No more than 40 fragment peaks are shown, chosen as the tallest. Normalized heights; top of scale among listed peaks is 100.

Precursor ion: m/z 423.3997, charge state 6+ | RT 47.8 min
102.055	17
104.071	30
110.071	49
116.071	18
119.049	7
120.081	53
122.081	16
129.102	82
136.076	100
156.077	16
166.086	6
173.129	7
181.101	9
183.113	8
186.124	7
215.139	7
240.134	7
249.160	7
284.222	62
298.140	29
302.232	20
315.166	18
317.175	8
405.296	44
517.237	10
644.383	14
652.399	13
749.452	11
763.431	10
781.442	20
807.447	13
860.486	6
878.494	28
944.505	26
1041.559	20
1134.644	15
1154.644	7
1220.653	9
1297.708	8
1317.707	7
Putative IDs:
1) KADEKKFWGKYLYEIARRHP (prob. 90%)
Molecular formula: C119H179N33O29
Calculated monoisotopic mass: 2534.3546 Da
Precursor error: -0.0 ppm
Taxon: Bos taurus
Observed mass: 2534.355 Da
Residues the ladder does not order: K1-D3, E4-K10, I15-H19
Marked peaks:
102.055	17 imm(E)
104.071	30 unknown
110.071	49 imm(H)
116.071	18 y1
119.049	7 unknown
120.081	53 imm(F)
122.081	16 unknown
129.102	82 unknown
136.076	100 imm(Y)
156.077	16 unknown
166.086	6 unknown
173.129	7 unknown
181.101	9 unknown
183.113	8 b2-NH3
186.124	7 int GK
215.139	7 unknown
240.134	7 unknown
249.160	7 unknown
284.222	62 unknown
298.140	29 b3-NH3
302.232	20 unknown
315.166	18 b3
317.175	8 unknown
405.296	44 unknown
517.237	10 unknown
644.383	14 unknown
652.399	13 unknown
749.452	11 y6
763.431	10 unknown
781.442	20 unknown
807.447	13 unknown
860.486	6 y7-H2O
878.494	28 y7
944.505	26 unknown
1041.559	20 y8
1134.644	15 unknown
1154.644	7 y9
1220.653	9 unknown
1297.708	8 unknown
1317.707	7 y10

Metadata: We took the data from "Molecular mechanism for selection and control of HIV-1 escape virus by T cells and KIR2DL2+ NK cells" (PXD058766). The study's record names Homo sapiens and Human immunodeficiency virus 1. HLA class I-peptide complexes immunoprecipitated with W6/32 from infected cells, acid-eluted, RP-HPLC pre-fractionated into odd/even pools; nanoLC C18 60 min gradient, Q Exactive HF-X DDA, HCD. No digest: the peptides were measured without adding a protease.